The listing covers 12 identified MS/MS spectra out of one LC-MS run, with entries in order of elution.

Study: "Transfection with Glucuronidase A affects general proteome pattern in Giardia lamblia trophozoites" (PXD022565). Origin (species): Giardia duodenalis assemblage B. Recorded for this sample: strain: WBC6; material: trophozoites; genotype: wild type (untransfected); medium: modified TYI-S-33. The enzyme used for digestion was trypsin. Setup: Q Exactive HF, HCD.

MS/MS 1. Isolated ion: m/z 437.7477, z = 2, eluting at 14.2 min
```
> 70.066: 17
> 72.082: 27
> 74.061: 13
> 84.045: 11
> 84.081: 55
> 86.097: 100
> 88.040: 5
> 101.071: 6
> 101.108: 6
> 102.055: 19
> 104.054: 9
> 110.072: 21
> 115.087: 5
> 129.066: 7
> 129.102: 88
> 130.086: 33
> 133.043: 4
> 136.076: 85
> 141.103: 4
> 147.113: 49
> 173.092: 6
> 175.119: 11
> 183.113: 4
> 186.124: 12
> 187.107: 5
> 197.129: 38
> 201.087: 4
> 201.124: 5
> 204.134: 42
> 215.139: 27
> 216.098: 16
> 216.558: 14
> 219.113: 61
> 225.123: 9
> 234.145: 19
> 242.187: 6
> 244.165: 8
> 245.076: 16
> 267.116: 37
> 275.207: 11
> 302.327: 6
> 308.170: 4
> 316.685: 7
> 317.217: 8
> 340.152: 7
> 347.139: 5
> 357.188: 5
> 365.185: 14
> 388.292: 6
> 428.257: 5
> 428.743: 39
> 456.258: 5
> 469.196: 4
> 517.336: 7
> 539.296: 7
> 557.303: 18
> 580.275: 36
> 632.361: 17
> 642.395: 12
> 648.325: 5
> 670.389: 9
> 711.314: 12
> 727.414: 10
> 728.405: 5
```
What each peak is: 147.113 [y1 +K] | 275.207 [y2 +K] | 388.292 [y3 +L] | 517.336 [y4 +E] | 632.361 [y5 +D] | 316.685 [y5²⁺] | 129.102 [y1-H2O] | 130.086 [y1-NH3] | 308.170 [y5-NH3²⁺] | 225.123 [b2-H2O] | 340.152 [b3-H2O] | 469.196 [b4-H2O] | 102.055 [a1] | 215.139 [a2] | 428.743 [precursor-H2O²⁺] | 84.045 [Imm-E-H2O] | 84.081 [Imm-K-NH3] | 86.097 [Imm-L/I] | 88.040 [Imm-D] | 101.108 [Imm-K]
Putative peptide: EIDELKK
Chance of being right: 0.85
Runners-up: ELDELKK, probability 0.15
I/L variants: identical fragment masses.
Calculated monoisotopic mass: 873.4807 Da
Explained intensity: 43%
Looks chimeric with: RAEVTLGK, charge 2, m/z 437.26; its peaks: 204.134 [y2] | 317.217 [y3] | 357.188 [b3] | 456.258 [b4] | 557.303 [b5] | 670.389 [b6] | 727.414 [b7]

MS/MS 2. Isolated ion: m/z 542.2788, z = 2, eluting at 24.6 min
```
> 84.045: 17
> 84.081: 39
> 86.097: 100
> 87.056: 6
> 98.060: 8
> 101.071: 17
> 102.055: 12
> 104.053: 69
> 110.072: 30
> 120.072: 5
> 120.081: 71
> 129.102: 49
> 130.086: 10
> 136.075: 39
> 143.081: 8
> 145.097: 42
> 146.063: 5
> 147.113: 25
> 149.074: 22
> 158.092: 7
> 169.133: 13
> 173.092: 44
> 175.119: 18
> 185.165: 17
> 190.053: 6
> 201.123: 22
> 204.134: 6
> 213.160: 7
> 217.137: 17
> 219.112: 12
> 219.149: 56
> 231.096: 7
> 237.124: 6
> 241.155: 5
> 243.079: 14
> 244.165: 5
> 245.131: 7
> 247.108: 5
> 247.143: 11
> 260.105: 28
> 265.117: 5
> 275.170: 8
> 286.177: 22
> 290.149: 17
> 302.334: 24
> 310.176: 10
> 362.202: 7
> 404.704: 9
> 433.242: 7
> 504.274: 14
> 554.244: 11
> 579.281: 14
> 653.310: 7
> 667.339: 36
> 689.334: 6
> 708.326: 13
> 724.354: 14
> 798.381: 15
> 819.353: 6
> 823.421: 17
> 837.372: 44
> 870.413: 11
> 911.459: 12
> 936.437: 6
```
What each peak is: 147.113 [y1 +K] | 204.134 [y2 +G] | 275.170 [y3 +A] | 362.202 [y4 +S] | 433.242 [y5 +A] | 504.274 [y6 +A] | 667.339 [y7 +Y] | 798.381 [y8 +M] | 911.459 [y9 +L] | 173.092 [b2 +TA] | 286.177 [b3 +L] | 129.102 [y1-H2O] | 130.086 [y1-NH3] | 145.097 [a2] | 84.081 [Imm-K-NH3] | 86.097 [Imm-L/I] | 104.053 [Imm-M] | 136.075 [Imm-Y]
Putative peptide: TALMYAASAGK
Chance of being right: 0.99
Calculated monoisotopic mass: 1082.5430 Da
Explained intensity: 45%
Species: Giardia duodenalis

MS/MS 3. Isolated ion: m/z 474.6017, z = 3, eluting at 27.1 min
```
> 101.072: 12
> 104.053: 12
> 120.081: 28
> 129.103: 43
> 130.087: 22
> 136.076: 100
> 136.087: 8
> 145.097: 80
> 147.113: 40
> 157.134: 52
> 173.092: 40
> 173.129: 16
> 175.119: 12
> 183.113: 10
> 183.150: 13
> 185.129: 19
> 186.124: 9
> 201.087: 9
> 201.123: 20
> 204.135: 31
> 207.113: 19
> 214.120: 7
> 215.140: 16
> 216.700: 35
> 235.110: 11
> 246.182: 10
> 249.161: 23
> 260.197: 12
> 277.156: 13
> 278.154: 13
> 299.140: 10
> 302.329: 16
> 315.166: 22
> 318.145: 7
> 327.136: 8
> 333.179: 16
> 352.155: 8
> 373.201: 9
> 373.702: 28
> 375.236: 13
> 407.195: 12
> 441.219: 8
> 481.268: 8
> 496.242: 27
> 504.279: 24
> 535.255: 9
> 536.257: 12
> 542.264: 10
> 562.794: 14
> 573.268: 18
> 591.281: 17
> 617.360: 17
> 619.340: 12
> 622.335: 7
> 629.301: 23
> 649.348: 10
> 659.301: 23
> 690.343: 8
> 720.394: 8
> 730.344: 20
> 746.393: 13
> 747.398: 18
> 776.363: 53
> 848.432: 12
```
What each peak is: 147.113 [y1 +K] | 246.182 [y2 +V] | 173.129 [y3²⁺ +V] | 848.432 [y7] | 481.268 [y8²⁺ +L] | 562.794 [y9²⁺ +Y] | 619.340 [y10²⁺ +L] | 185.129 [b2 +AL] | 129.103 [y1-H2O] | 130.087 [y1-NH3] | 157.134 [a2] | 504.279 [internal-LYLN] | 136.076 [Imm-Y]
Putative peptide: ALLYLNHDHVVK
Chance of being right: 0.99
Calculated monoisotopic mass: 1420.7827 Da
Explained intensity: 30%
Looks chimeric with: DKYPSVAYYEGK, charge 3, m/z 473.90; its peaks: 204.135 [y2] | 333.179 [y3] | 407.195 [b3] | 496.242 [y4] | 591.281 [b5] | 659.301 [y5] | 690.343 [b6] | 730.344 [y6]

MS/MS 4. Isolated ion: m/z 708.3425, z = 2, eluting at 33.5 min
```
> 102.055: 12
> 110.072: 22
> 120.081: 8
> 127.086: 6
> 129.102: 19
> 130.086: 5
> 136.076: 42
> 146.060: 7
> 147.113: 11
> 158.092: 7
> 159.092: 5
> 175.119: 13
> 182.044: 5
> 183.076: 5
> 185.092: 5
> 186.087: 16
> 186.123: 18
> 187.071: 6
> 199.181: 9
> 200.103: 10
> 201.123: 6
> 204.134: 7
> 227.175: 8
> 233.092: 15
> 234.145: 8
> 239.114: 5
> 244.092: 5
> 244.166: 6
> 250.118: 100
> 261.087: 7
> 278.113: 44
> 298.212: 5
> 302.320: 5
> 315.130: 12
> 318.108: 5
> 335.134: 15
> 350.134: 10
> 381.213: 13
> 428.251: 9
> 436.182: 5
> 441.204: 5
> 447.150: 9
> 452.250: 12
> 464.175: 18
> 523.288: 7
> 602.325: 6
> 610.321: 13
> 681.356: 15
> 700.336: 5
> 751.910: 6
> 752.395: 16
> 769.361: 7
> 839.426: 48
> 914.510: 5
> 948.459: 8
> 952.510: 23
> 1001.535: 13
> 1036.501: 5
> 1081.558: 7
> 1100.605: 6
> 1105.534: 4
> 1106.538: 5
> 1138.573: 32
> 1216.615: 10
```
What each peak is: 147.113 [y1 +K] | 234.145 [y2 +S] | 381.213 [y3 +F] | 452.250 [y4 +A] | 523.288 [y5 +A] | 610.321 [y6 +S] | 681.356 [y7 +A] | 752.395 [y8 +A] | 839.426 [y9 +S] | 952.510 [y10 +I] | 1081.558 [y11 +E] | 1138.573 [y12 +G] | 278.113 [b2 +NY] | 335.134 [b3 +G] | 464.175 [b4 +E] | 129.102 [y1-H2O] | 130.086 [y1-NH3] | 261.087 [b2-NH3] | 318.108 [b3-NH3] | 447.150 [b4-NH3] | 250.118 [a2] | 436.182 [a4] | 187.071 [internal-GE] | 201.123 [internal-IS] | 350.134 [internal-YGE] | 102.055 [Imm-E] | 120.081 [Imm-F] | 136.076 [Imm-Y]
Putative peptide: NYGEISAASAAFSK
Chance of being right: 0.99
Calculated monoisotopic mass: 1414.6729 Da
Explained intensity: 64%

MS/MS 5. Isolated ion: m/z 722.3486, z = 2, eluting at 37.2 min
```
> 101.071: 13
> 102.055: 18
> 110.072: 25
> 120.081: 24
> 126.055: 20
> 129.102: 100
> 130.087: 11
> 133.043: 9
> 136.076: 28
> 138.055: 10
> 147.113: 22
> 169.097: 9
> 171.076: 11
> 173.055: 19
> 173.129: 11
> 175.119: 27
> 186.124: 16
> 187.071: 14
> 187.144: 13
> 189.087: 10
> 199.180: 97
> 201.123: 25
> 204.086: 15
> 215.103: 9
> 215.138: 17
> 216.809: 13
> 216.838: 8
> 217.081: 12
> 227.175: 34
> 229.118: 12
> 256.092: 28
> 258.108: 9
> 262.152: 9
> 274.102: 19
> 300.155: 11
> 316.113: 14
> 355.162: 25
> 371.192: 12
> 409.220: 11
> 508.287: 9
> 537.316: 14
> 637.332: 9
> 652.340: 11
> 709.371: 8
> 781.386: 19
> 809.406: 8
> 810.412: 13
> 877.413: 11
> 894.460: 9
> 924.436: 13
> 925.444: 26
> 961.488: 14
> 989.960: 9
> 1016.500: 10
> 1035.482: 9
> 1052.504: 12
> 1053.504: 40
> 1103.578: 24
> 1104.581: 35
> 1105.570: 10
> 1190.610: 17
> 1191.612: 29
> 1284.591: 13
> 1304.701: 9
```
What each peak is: 147.113 [y1 +K] | 809.406 [y6] | 877.413 [b7] | 129.102 [y1-H2O] | 130.087 [y1-NH3] | 102.055 [Imm-E] | 120.081 [Imm-F] | 133.043 [Imm-C(cam)] | 136.076 [Imm-Y]
Putative peptide: RYEDALEIC(cam)FK
Chance of being right: 0.90
Calculated monoisotopic mass: 1442.6864 Da
Explained intensity: 20%
Species: Giardia duodenalis
Looks chimeric with: GKSELDHLTC(cam)ELEDYKAR, charge 3, m/z 722.01; its peaks: 175.119 [y1] | 186.124 [b2] | 537.316 [y4] | 652.340 [y5] | 781.386 [y6] | 1284.591 [y10]

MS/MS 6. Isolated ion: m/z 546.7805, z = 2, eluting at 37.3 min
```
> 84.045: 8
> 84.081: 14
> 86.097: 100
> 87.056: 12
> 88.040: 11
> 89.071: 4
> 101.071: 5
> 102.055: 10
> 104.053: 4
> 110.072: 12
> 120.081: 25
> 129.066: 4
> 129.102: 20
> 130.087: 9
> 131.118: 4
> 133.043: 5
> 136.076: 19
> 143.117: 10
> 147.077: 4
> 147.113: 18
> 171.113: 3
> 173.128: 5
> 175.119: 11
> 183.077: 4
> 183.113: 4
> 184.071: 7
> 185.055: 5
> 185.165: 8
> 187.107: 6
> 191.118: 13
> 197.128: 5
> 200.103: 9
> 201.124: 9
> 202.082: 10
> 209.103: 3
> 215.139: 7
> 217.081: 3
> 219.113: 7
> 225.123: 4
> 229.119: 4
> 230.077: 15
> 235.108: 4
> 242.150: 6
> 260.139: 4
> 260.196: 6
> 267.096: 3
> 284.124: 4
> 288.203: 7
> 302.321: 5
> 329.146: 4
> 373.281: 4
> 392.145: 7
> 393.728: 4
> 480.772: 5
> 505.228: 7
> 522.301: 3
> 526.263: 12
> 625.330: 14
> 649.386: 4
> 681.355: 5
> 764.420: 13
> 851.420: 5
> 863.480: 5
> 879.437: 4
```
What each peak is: 147.113 [y1 +K] | 260.196 [y2 +I] | 373.281 [y3 +L] | 649.386 [y5 +FE] | 764.420 [y6 +D] | 863.480 [y7 +V] | 230.077 [b2 +ND] | 329.146 [b3 +V] | 129.102 [y1-H2O] | 130.087 [y1-NH3] | 87.056 [a1] | 202.082 [a2] | 392.145 [internal-DFE] | 505.228 [internal-DFEL] | 84.045 [Imm-E-H2O] | 84.081 [Imm-K-NH3] | 86.097 [Imm-L/I] | 88.040 [Imm-D] | 102.055 [Imm-E] | 120.081 [Imm-F]
Putative peptide: NDVDFELIK
Chance of being right: 0.99
Calculated monoisotopic mass: 1091.5499 Da
Explained intensity: 53%
Species: Giardia duodenalis

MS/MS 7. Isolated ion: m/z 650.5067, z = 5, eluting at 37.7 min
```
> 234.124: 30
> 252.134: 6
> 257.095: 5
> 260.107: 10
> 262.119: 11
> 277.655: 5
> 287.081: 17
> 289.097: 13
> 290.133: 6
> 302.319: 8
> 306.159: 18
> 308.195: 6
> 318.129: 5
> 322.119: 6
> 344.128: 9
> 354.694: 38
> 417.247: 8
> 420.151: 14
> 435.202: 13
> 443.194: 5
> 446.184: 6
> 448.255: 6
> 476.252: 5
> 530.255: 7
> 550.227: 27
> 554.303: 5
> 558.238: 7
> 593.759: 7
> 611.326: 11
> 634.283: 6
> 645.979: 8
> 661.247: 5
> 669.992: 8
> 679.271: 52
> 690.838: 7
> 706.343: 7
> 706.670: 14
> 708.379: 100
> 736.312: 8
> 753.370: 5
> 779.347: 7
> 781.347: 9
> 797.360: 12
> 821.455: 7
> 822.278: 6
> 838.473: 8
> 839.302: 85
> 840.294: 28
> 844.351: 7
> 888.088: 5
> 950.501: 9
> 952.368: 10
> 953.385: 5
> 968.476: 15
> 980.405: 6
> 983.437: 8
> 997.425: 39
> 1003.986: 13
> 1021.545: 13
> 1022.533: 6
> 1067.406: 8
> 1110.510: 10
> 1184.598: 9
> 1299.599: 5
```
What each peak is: 417.247 [y3 +IER] | 554.303 [y4 +H] | 277.655 [y4²⁺] | 611.326 [y5 +G] | 708.379 [y6 +P] | 354.694 [y6²⁺] | 821.455 [y7 +I] | 950.501 [y8 +E] | 1021.545 [y9 +A] | 1184.598 [y10 +Y] | 968.476 [y17²⁺] | 645.979 [y17³⁺] | 1003.986 [y18²⁺ +A] | 888.088 [y23³⁺] | 797.360 [b8] | 983.437 [b9 +W] | 287.081 [b3-H2O] | 779.347 [b8-H2O] | 252.134 [internal-GPP] | 308.195 [internal-PPI] | 446.184 [internal-WMQ] | 753.370 [internal-PPIWMQ]
Putative peptide: GSC(cam)QGPPIWMQAGEADNKHYAEIPGHIER
Chance of being right: 0.90
Calculated monoisotopic mass: 3247.4928 Da
Explained intensity: 36%
Looks chimeric with: NFDKEFTDIC(cam)EDEMR, charge 3, m/z 650.27; its peaks: 262.119 [b2] | 306.159 [y2] | 435.202 [y3] | 550.227 [y4] | 634.283 [b5] | 679.271 [y5] | 781.347 [b6] | 839.302 [y6] | 997.425 [b8] | 1067.406 [y8] | 1110.510 [b9]

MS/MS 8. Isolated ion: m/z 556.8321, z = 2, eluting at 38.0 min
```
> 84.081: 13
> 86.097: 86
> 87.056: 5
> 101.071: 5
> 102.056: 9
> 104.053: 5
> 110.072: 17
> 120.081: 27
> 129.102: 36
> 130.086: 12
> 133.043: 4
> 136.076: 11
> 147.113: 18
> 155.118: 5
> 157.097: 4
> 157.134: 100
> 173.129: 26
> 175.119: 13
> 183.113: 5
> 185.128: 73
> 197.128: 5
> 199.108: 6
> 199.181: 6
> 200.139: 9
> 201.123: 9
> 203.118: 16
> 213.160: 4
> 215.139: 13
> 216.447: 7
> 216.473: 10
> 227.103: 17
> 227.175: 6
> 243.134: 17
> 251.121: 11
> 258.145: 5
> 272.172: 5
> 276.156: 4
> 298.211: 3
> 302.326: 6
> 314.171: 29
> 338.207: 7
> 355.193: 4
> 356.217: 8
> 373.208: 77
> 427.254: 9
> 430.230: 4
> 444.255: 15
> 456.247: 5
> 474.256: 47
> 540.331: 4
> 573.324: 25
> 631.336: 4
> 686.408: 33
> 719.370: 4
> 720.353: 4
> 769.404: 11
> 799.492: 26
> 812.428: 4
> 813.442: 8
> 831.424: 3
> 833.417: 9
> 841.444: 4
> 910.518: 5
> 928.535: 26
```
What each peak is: 147.113 [y1 +K] | 276.156 [y2 +E] | 373.208 [y3 +P] | 474.256 [y4 +T] | 573.324 [y5 +V] | 686.408 [y6 +L] | 799.492 [y7 +L] | 928.535 [y8 +E] | 185.128 [b2 +AL] | 314.171 [b3 +E] | 427.254 [b4 +L] | 129.102 [y1-H2O] | 130.086 [y1-NH3] | 258.145 [y2-H2O] | 355.193 [y3-H2O] | 456.247 [y4-H2O] | 910.518 [y8-H2O] | 157.134 [a2] | 173.129 [internal-VT-CO] | 183.113 [internal-VT-H2O] | 199.108 [internal-TP] | 199.181 [internal-LL-CO] | 201.123 [internal-VT] | 213.160 [internal-LV] | 215.139 [internal-LE-CO] | 227.103 [internal-PE] | 227.175 [internal-LL] | 243.134 [internal-LE] | 338.207 [internal-LEL-H2O] | 356.217 [internal-LEL] | 84.081 [Imm-K-NH3] | 86.097 [Imm-L/I] | 102.056 [Imm-E]
Putative peptide: ALELLVTPEK
Chance of being right: 0.99
Calculated monoisotopic mass: 1111.6489 Da
Explained intensity: 76%

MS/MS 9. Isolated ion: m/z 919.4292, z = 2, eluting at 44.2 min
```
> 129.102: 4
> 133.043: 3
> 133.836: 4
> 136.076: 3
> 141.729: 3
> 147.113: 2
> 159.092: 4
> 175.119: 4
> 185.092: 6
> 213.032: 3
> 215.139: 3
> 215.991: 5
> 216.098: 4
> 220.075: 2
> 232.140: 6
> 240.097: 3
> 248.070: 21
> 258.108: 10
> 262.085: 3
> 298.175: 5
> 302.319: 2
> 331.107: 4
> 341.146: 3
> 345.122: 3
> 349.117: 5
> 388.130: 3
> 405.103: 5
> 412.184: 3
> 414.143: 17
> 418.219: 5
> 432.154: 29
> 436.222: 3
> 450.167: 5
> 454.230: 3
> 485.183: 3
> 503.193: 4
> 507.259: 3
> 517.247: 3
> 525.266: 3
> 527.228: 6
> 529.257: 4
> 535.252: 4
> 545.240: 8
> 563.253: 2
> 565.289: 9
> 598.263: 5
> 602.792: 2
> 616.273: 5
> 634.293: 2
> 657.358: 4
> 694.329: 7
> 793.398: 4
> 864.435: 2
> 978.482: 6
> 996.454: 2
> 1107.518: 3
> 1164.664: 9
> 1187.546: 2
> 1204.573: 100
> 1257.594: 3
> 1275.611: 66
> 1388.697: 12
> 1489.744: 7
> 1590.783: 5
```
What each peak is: 175.119 [y1 +R] | 232.140 [y2 +G] | 418.219 [y3 +W] | 565.289 [y4 +F] | 694.329 [y5 +E] | 793.398 [y6 +V] | 864.435 [y7 +A] | 978.482 [y8 +N] | 1107.518 [y9 +E] | 1204.573 [y10 +P] | 602.792 [y10²⁺] | 1275.611 [y11 +A] | 1388.697 [y12 +I] | 1489.744 [y13 +T] | 1590.783 [y14 +T] | 248.070 [b2 +SC(cam)] | 349.117 [b3 +T] | 450.167 [b4 +T] | 563.253 [b5 +I] | 634.293 [b6 +A] | 1187.546 [y10-NH3] | 1257.594 [y11-H2O] | 331.107 [b3-H2O] | 432.154 [b4-H2O] | 545.240 [b5-H2O] | 616.273 [b6-H2O] | 220.075 [a2] | 535.252 [a5] | 215.139 [internal-TI] | 262.085 [internal-C(cam)T] | 341.146 [internal-PEN] | 412.184 [internal-APEN] | 133.043 [Imm-C(cam)] | 159.092 [Imm-W]
Putative peptide: SC(cam)TTIAPENAVEFWGR
Chance of being right: 0.99
Calculated monoisotopic mass: 1836.8465 Da
Explained intensity: 73%

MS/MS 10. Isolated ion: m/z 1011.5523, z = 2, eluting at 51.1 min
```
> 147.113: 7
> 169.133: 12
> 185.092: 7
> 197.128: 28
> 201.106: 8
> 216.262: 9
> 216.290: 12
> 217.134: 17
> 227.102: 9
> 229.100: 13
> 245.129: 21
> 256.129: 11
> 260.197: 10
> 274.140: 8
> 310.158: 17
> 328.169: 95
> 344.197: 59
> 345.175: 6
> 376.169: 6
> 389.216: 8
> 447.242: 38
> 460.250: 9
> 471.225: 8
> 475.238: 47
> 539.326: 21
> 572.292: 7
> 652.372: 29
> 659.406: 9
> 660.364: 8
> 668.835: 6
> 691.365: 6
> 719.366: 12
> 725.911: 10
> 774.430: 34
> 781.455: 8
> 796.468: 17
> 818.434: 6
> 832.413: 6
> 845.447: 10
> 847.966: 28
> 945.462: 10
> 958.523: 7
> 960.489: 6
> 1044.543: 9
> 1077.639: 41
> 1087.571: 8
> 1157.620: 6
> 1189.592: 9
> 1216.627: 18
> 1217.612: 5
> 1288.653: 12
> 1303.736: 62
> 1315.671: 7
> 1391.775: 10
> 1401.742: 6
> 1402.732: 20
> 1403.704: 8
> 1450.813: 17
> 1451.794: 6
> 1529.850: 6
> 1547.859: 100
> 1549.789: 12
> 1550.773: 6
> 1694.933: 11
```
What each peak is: 147.113 [y1 +K] | 260.197 [y2 +L] | 659.406 [y7] | 796.468 [y8 +H] | 1077.639 [y11 +PAI] | 539.326 [y11²⁺] | 1303.736 [y13 +PE] | 652.372 [y13²⁺] | 1450.813 [y14 +F] | 725.911 [y14²⁺] | 1547.859 [y15 +P] | 774.430 [y15²⁺] | 1694.933 [y16 +F] | 847.966 [y16²⁺] | 229.100 [b2 +MP] | 328.169 [b3 +V] | 475.238 [b4 +F] | 572.292 [b5 +P] | 719.366 [b6 +F] | 945.462 [b8 +PE] | 832.413 [b16²⁺] | 1529.850 [y15-H2O] | 310.158 [b3-H2O] | 201.106 [a2] | 447.242 [a4] | 691.365 [a6] | 169.133 [internal-PV-CO] | 197.128 [internal-PV] | 217.134 [internal-FP-CO] | 227.102 [internal-PE] | 245.129 [internal-FP] | 344.197 [internal-PVF] | 471.225 [internal-PFPE]
Putative peptide: MPVFPFPEPAIHATGAVLK
Chance of being right: 0.99
Calculated monoisotopic mass: 2021.0808 Da
Explained intensity: 75%
Species: Giardia duodenalis
Looks chimeric with: TTAAQFSVEELANSLANQK, charge 2, m/z 1011.51; its peaks: 274.140 [b3] | 345.175 [b4] | 389.216 [y3] | 460.250 [y4] | 660.364 [y6] | 845.447 [y8] | 1087.571 [y10] | 1549.789 [y14]

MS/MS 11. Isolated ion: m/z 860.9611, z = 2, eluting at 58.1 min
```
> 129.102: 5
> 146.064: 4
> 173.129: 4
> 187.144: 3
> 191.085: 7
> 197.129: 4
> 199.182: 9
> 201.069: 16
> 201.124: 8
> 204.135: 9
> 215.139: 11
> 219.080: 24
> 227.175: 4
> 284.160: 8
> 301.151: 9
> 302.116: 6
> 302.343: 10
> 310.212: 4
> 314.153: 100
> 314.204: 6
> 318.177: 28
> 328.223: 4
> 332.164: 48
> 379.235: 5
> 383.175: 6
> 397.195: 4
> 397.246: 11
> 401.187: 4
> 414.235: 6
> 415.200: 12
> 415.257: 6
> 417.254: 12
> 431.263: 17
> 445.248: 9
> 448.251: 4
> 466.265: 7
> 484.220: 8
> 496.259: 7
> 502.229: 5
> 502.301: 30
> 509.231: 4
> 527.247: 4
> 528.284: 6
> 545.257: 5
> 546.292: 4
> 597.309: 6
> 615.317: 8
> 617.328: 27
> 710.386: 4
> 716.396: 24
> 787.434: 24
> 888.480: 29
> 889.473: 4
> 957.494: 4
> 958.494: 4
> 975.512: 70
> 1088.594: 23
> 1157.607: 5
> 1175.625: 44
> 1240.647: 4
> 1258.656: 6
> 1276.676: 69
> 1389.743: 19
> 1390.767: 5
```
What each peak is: 204.135 [y2 +GK] | 318.177 [y3 +N] | 431.263 [y4 +L] | 502.301 [y5 +A] | 617.328 [y6 +D] | 716.396 [y7 +V] | 787.434 [y8 +A] | 888.480 [y9 +T] | 975.512 [y10 +S] | 1088.594 [y11 +L] | 1175.625 [y12 +S] | 1276.676 [y13 +T] | 1389.743 [y14 +I] | 219.080 [b2 +MS] | 332.164 [b3 +I] | 445.248 [b4 +I] | 546.292 [b5 +T] | 129.102 [y1-H2O] | 301.151 [y3-NH3] | 414.235 [y4-NH3] | 957.494 [y10-H2O] | 958.494 [y10-NH3] | 1157.607 [y12-H2O] | 1258.656 [y13-H2O] | 201.069 [b2-H2O] | 314.153 [b3-H2O] | 528.284 [b5-H2O] | 615.317 [b6-H2O] | 191.085 [a2] | 417.254 [a4] | 173.129 [internal-SI-CO] | 187.144 [internal-IT-CO] | 197.129 [internal-IT-H2O] | 199.182 [internal-II-CO] | 201.124 [internal-SI] | 215.139 [internal-IT] | 227.175 [internal-II] | 310.212 [internal-IIT-H2O] | 328.223 [internal-IIT] | 415.257 [internal-SIIT]
Putative peptide: MSIITSLSTAVDALNGK
Chance of being right: 0.99
Calculated monoisotopic mass: 1719.9077 Da
Explained intensity: 84%

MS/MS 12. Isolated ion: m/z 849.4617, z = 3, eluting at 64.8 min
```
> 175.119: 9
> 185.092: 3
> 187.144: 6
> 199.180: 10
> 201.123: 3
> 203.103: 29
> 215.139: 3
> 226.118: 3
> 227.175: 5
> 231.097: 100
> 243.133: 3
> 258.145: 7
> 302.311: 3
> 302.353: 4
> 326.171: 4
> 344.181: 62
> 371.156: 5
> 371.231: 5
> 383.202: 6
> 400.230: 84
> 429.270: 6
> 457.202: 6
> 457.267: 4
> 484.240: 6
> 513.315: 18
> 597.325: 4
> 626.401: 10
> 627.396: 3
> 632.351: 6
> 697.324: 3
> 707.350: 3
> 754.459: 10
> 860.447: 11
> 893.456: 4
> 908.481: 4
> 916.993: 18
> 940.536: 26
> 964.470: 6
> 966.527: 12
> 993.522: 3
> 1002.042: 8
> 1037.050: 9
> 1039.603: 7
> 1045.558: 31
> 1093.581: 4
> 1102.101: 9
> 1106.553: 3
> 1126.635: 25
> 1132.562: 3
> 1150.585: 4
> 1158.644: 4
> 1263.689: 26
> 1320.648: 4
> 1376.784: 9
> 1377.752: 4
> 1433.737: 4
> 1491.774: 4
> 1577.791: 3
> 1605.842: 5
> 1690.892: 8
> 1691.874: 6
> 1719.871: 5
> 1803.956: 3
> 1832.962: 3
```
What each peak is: 175.119 [y1 +R] | 400.230 [y3 +PQ] | 513.315 [y4 +I] | 626.401 [y5 +L] | 754.459 [y6 +Q] | 940.536 [y7 +W] | 1039.603 [y8 +V] | 1126.635 [y9 +S] | 1263.689 [y10 +H] | 632.351 [y10²⁺] | 1376.784 [y11 +I] | 1605.842 [y13 +ND] | 860.447 [y14²⁺ +N] | 1832.962 [y15 +L] | 916.993 [y15²⁺] | 966.527 [y16²⁺ +V] | 1002.042 [y17²⁺ +A] | 1045.558 [y18²⁺ +S] | 1102.101 [y19²⁺ +I] | 1158.644 [y20²⁺ +L] | 231.097 [b2 +TE] | 344.181 [b3 +L] | 457.267 [b4 +I] | 383.202 [y3-NH3] | 908.481 [y15-NH3²⁺] | 993.522 [y17-NH3²⁺] | 1037.050 [y18-NH3²⁺] | 1093.581 [y19-NH3²⁺] | 326.171 [b3-H2O] | 597.325 [b6-H2O] | 203.103 [a2] | 429.270 [a4] | 199.180 [internal-LI-CO] | 201.123 [internal-IS] | 215.139 [internal-EL-CO] | 226.118 [internal-PQ] | 227.175 [internal-LI] | 243.133 [internal-EL] | 258.145 [internal-SAV] | 371.231 [internal-ISAV] | 457.202 [internal-LNND]
Putative peptide: TELISAVLNNDIHSVWQLIPQR
Chance of being right: 0.99
Calculated monoisotopic mass: 2545.3653 Da
Explained intensity: 86%
Species: Giardia duodenalis